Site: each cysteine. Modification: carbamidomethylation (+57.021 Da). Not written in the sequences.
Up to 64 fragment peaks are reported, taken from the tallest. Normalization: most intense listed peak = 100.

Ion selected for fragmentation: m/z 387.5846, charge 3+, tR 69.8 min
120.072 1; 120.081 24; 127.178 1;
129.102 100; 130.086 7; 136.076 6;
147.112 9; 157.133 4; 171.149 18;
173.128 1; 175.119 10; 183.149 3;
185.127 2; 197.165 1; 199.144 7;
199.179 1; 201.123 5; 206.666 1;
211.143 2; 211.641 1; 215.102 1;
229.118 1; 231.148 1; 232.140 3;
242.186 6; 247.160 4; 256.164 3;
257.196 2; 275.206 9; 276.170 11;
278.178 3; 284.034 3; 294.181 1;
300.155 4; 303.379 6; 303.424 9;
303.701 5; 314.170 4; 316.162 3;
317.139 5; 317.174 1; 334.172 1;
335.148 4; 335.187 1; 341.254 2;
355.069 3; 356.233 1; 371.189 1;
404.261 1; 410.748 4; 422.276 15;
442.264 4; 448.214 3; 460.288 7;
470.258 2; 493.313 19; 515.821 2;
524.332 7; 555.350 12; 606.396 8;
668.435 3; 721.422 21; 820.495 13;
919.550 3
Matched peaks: 120.081: immonium F, 129.102: y1-H2O+, 130.086: y1-NH3+, 147.112: y1+, 157.133: int LA-CO, 171.149: int VV-CO, 185.127: int LA, 199.144: int VV, 201.123: int DL-CO, 211.641: y3++, 215.102: int VD, 229.118: int DL, 242.186: b2+, 247.160: y4++, 257.196: y2-H2O+, 275.206: y2+, 276.170: int FK, 278.178: b5++, 300.155: int DLA, 303.701: y5++, 314.170: int VVD, 341.254: b3+, 410.748: y7++, 422.276: y3+, 442.264: int KVVD, 460.288: y8++, 493.313: y4+, 515.821: y9-NH3++, 524.332: y9++, 555.350: b5+, 606.396: y5+, 668.435: b6+, 721.422: y6+, 820.495: y7+, 919.550: y8+
Candidates: {"LKVVDLAFKK": "99%"}
Mods: none
Chemical formula: C56H97N13O13
Theoretical neutral mass: 1159.7329 Da
Share of listed intensity explained: 81%
Observed mass: 1159.732 Da
Stretches of unproven order: none

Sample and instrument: Cleavage enzyme: trypsin. MS/MS fragmentation: HCD.